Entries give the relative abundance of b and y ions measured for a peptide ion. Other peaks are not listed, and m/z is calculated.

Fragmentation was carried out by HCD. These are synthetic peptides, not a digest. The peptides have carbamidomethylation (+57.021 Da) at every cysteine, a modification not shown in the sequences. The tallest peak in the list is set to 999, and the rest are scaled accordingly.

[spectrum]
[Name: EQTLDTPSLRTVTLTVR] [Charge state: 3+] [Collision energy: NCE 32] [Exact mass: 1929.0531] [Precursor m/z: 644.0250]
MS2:
(175.1190 73) [y1];
(258.1085 100) [b2];
(359.1561 25) [b3];
(375.2350 9) [y3];
(473.2956 6) [y8(2+)];
(488.3191 10) [y4];
(573.3537 30) [y10(2+)];
(589.3668 50) [y5];
(621.8801 492) [y11(2+)];
(672.4039 859) [y12(2+)];
(729.9174 999) [y13(2+)];
(786.4594 399) [y14(2+)];
(789.4828 24) [y7];
(836.9832 752) [y15(2+)]

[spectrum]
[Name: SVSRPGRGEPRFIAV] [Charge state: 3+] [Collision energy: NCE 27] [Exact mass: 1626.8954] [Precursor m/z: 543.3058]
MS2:
(118.0863 195) [y1];
(187.1077 143) [b2];
(189.1234 140) [y2];
(370.7117 212) [b7(2+)];
(463.7438 999) [b9(2+)];
(599.8382 345) [y11(2+)];
(702.4297 468) [y6];
(888.4938 92) [y8]

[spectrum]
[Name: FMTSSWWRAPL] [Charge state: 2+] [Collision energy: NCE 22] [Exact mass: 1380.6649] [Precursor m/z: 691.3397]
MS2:
(132.1019 116) [y1];
(229.1547 999) [y2];
(279.1162 551) [b2];
(300.1918 239) [y3];
(380.1638 219) [b3];
(456.2929 480) [y4];
(552.2853 347) [y9(2+)];
(625.7924 234) [b10(2+)];
(642.3722 556) [y5];
(828.4515 420) [y6];
(915.4835 442) [y7];
(1002.5156 376) [y8];
(1082.4877 329) [b8];
(1103.5632 870) [y9];
(1153.5248 989) [b9]

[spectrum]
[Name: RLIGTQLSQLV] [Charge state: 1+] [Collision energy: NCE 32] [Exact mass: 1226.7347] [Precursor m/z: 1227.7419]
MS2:
(270.1924 423) [b2];
(383.2765 282) [b3];
(541.3456 510) [b5];
(669.4042 543) [b6];
(869.5203 473) [b8];
(997.5789 691) [b9];
(1110.6630 999) [b10]

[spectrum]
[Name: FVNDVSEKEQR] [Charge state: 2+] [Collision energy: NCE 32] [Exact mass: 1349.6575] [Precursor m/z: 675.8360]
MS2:
(175.1190 132) [y1];
(247.1441 340) [b2];
(303.1775 249) [y2];
(361.1870 88) [b3];
(432.2201 100) [y3];
(438.2327 58) [y7(2+)];
(476.2140 190) [b4];
(495.7462 75) [y8(2+)];
(552.7676 325) [y9(2+)];
(560.3151 228) [y4];
(602.3018 217) [y10(2+)];
(689.3577 183) [y5];
(776.3897 929) [y6];
(875.4581 366) [y7];
(990.4850 357) [y8];
(1104.5280 999) [y9]

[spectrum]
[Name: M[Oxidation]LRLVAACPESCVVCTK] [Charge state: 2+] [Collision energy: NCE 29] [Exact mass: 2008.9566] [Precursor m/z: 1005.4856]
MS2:
(147.1128 348) [y1];
(248.1605 482) [y2];
(408.1911 999) [y3];
(507.2596 478) [y4];
(622.8099 233) [b11(2+)];
(771.4545 362) [b7];
(931.4852 890) [b8];
(932.4329 378) [b16(2+)];
(1079.4860 435) [y9];
(1157.5806 314) [b10];
(1503.7117 245) [b13];
(1602.7800 425) [b14]

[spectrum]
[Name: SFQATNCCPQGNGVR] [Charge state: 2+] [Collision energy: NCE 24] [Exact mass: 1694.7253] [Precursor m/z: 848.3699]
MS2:
(175.1190 161) [y1];
(235.1077 120) [b2];
(274.1874 32) [y2];
(331.2088 204) [y3];
(363.1663 343) [b3];
(434.2034 302) [b4];
(445.2518 84) [y4];
(502.2732 340) [y5];
(535.2511 171) [b5];
(581.2480 30) [y10(2+)];
(630.3318 49) [y6];
(631.7719 60) [y11(2+)];
(649.2940 94) [b6];
(667.2904 126) [y12(2+)];
(727.3846 999) [y7];
(731.3197 579) [y13(2+)];
(804.8539 27) [y14(2+)];
(809.3246 194) [b7];
(887.4152 515) [y8];
(969.3553 157) [b8];
(1047.4458 422) [y9];
(1066.4081 9) [b9];
(1161.4888 554) [y10];
(1194.4667 63) [b10];
(1251.4882 21) [b11];
(1262.5365 537) [y11];
(1333.5736 380) [y12];
(1365.5310 35) [b12];
(1461.6322 24) [y13];
(1521.6210 19) [b14]

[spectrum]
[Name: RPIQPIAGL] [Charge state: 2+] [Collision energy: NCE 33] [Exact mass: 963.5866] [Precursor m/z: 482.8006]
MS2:
(132.1019 400) [y1];
(189.1234 516) [y2];
(248.1555 255) [b4(2+)];
(254.1611 59) [b2];
(260.1605 124) [y3];
(296.6819 199) [b5(2+)];
(353.2239 39) [b6(2+)];
(367.2452 105) [b3];
(388.7425 44) [b7(2+)];
(417.2532 28) [b8(2+)];
(470.2973 74) [y5];
(495.3038 999) [b4];
(592.3566 33) [b5];
(705.4406 496) [b6];
(776.4777 500) [b7];
(833.4992 345) [b8]

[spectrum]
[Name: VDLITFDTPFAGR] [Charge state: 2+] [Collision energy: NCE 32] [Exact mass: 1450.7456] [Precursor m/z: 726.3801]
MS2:
(175.1190 29) [y1];
(215.1026 219) [b2];
(232.1404 38) [y2];
(303.1775 25) [y3];
(324.6768 3) [y6(2+)];
(328.1867 595) [b3];
(441.2708 36) [b4];
(450.2459 16) [y4];
(542.3184 24) [b5];
(547.2987 230) [y5];
(648.3464 463) [y6];
(689.3868 2) [b6];
(763.3734 294) [y7];
(910.4418 365) [y8];
(1011.4894 999) [y9];
(1124.5735 174) [y10];
(1237.6576 30) [y11];
(1352.6844 17) [y12]

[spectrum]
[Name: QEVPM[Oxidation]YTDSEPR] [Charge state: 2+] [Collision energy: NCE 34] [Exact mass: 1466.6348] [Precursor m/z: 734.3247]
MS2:
(175.1190 226) [y1];
(258.1085 966) [b2];
(272.1717 999) [y2];
(357.1768 437) [b3];
(401.2143 49) [y3];
(488.2463 636) [y4];
(507.7135 20) [y8(2+)];
(556.2399 627) [y9(2+)];
(603.2733 169) [y5];
(605.7740 26) [y10(2+)];
(704.3210 349) [y6];
(865.3760 24) [b7];
(867.3843 694) [y7];
(1014.4197 178) [y8];
(1111.4724 625) [y9];
(1210.5409 74) [y10]

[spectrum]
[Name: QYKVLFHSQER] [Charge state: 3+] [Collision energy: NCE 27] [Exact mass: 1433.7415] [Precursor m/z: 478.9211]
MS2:
(175.1190 112) [y1];
(292.1292 23) [b2];
(304.1616 39) [y2];
(328.6592 495) [y5(2+)];
(402.1934 203) [y6(2+)];
(458.7354 316) [y7(2+)];
(502.2716 157) [b8(2+)];
(508.2696 322) [y8(2+)];
(519.2521 999) [y4];
(572.3171 413) [y9(2+)];
(630.8222 18) [b10(2+)];
(653.8488 88) [y10(2+)];
(656.3110 393) [y5];
(779.4450 16) [b6];
(803.3795 118) [y6];
(916.4636 75) [y7];
(1015.5320 13) [y8]

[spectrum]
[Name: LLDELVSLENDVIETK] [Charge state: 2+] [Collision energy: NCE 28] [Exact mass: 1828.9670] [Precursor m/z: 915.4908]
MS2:
(147.1128 65) [y1];
(227.1754 163) [b2];
(248.1605 127) [y2];
(342.2024 201) [b3];
(377.2031 155) [y3];
(471.2449 429) [b4];
(490.2871 128) [y4];
(584.3290 245) [b5];
(589.3555 59) [y5];
(683.3974 137) [b6];
(770.4294 71) [b7];
(818.4254 174) [y7];
(947.4680 350) [y8];
(1060.5521 251) [y9];
(1147.5841 999) [y10];
(1246.6525 549) [y11];
(1359.7366 127) [y12];
(1488.7792 46) [y13];
(1603.8062 103) [y14]

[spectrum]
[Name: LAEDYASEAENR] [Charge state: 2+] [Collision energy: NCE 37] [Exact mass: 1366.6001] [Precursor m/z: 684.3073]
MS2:
(175.1190 186) [y1];
(185.1284 663) [b2];
(289.1619 403) [y2];
(314.1711 82) [b3];
(418.2045 96) [y3];
(429.1980 111) [b4];
(489.2416 481) [y4];
(592.2613 13) [b5];
(618.2842 237) [y5];
(663.2985 6) [b6];
(705.3162 984) [y6];
(776.3533 999) [y7];
(939.4166 710) [y8];
(1054.4436 497) [y9];
(1183.4862 389) [y10];
(1254.5233 207) [y11]

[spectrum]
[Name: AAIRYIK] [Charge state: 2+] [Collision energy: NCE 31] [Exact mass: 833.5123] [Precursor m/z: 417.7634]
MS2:
(143.0815 331) [b2];
(147.1128 753) [y1];
(206.6370 42) [b4(2+)];
(256.1656 21) [b3];
(260.1969 84) [y2];
(288.1686 79) [b5(2+)];
(346.7263 175) [y5(2+)];
(382.2449 469) [y6(2+)];
(412.2667 579) [b4];
(423.2602 61) [y3];
(575.3300 999) [b5];
(579.3613 313) [y4];
(688.4141 733) [b6];
(692.4454 809) [y5];
(763.4825 474) [y6]